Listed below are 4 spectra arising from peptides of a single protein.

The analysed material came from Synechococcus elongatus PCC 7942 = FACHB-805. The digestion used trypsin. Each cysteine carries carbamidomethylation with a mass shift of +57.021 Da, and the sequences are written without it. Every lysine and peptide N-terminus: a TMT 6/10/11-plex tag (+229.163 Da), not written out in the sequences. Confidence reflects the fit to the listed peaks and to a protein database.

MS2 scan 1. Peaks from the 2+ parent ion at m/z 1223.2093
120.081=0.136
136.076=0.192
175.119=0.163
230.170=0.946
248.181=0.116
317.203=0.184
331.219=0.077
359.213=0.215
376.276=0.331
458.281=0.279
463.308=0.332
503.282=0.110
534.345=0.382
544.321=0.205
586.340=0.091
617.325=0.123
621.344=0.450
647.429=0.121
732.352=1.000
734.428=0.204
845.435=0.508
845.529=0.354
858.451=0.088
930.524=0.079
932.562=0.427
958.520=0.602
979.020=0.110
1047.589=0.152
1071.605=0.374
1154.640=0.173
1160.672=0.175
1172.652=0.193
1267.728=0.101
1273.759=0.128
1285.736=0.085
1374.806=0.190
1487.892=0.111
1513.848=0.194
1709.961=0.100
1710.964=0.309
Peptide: SWNDLLLTLLDSPTIASK
Confidence: 99%
Ions assigned: 732.352 -> b4, 230.170 -> intact tag, 958.520 -> b6, 845.435 -> b5, 932.562 -> y7, 534.345 -> y3, 1071.605 -> b7, 845.529 -> y6, 463.308 -> y2, 376.276 -> y1, 1513.848 -> b11, 1172.652 -> b8, 1374.806 -> y11, 317.203 -> b1, 1160.672 -> y9, 1154.640 -> b8-H2O, 1047.589 -> y8, 1273.759 -> y10, 617.325 -> b3, 647.429 -> y4, 1487.892 -> y12, 503.282 -> b2, 1267.728 -> b9-H2O, 1285.736 -> b9, 930.524 -> a6

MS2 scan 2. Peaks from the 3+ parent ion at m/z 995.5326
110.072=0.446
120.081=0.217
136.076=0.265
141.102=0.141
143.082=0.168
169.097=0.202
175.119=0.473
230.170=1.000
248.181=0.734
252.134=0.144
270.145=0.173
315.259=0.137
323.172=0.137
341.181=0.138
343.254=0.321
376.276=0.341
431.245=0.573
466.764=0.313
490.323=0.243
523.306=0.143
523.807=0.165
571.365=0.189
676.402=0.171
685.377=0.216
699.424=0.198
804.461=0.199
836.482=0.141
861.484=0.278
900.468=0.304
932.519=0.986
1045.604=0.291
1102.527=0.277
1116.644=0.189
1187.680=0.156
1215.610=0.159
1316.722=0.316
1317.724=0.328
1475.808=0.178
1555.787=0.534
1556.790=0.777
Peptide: IFWQGAIAAEIPATALSDNTPIYHR
Confidence: 99%
Ions assigned: 230.170 -> intact tag, 932.519 -> b6, 1556.790 -> y14 isotope, 1555.787 -> y14, 175.119 -> y1, 110.072 -> Imm-H, 1317.724 -> b10 isotope, 343.254 -> b1, 1316.722 -> b10, 900.468 -> y7, 1045.604 -> b7, 861.484 -> b5, 1102.527 -> y9, 136.076 -> Imm-Y, 490.323 -> b2, 120.081 -> Imm-F, 685.377 -> y5, 169.097 -> int PA, 804.461 -> b4, 1116.644 -> b8, 270.145 -> int PAT, 676.402 -> b3, 143.082 -> int AA, 1215.610 -> y10, 1187.680 -> b9, 252.134 -> int PAT-H2O, 141.102 -> int PA-CO, 341.181 -> int PATA, 315.259 -> a1

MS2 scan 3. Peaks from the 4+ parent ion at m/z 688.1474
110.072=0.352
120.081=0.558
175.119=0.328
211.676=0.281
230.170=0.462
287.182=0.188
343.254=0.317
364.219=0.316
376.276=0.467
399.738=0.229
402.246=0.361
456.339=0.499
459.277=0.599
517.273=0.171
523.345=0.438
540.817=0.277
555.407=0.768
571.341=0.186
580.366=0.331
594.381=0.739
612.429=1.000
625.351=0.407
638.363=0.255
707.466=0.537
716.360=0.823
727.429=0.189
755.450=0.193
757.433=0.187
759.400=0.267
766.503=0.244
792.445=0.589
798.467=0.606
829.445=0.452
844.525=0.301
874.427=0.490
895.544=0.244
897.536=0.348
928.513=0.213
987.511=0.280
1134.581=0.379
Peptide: ILVGPGENAGVVDLGDGLHLAFK
Confidence: 99%
Ions assigned: 612.429 -> b4, 555.407 -> b3, 594.381 -> y3, 120.081 -> Imm-F, 707.466 -> y4, 456.339 -> b2, 376.276 -> y1, 230.170 -> intact tag, 523.345 -> y2, 110.072 -> Imm-H, 343.254 -> b1, 844.525 -> y5, 766.503 -> b6, 895.544 -> b7, 757.433 -> y12^2+
Probably co-isolated: ASAPCIVFIDEIDAVGR (3+), giving 175.119 -> y1, 402.246 -> y4, 459.277 -> b3, 517.273 -> y5, 716.360 -> b5, 759.400 -> y7, 829.445 -> b6, 874.427 -> y8, 928.513 -> b7, 987.511 -> y9, 1134.581 -> y10

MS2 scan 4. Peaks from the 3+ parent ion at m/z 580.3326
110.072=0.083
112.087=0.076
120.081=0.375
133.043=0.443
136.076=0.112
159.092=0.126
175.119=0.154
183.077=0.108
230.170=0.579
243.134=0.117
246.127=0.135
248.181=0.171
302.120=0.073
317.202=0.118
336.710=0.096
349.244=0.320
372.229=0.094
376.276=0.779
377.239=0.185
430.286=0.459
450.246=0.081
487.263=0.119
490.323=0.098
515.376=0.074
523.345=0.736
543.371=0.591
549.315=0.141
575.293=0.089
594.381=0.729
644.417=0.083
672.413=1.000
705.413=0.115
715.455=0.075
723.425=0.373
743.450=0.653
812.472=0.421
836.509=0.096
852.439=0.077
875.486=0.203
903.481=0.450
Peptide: SLIEACLEAFK
Confidence: 99%
Ions assigned: 672.413 -> b4, 376.276 -> y1, 523.345 -> y2, 594.381 -> y3, 743.450 -> b5, 543.371 -> b3, 230.170 -> intact tag, 430.286 -> b2, 903.481 -> b6, 133.043 -> Imm-C(cam), 120.081 -> Imm-F, 723.425 -> y4, 875.486 -> a6, 317.202 -> b1, 243.134 -> int IE, 705.413 -> y4-H2O, 836.509 -> y5, 644.417 -> a4, 715.455 -> a5, 515.376 -> a3

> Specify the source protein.
Phosphoribosylformylglycinamidine synthase subunit PurL (purL, Q55041).

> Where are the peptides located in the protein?
ILVGPGENAGVVDLGDGLHLAFK (70-92), SLIEACLEAFK (250-260), IFWQGAIAAEIPATALSDNTPIYHR (355-379), SWNDLLLTLLDSPTIASK (412-429).

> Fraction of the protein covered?
Of the 777 residues in the protein, the peptides cover 77, or 10%.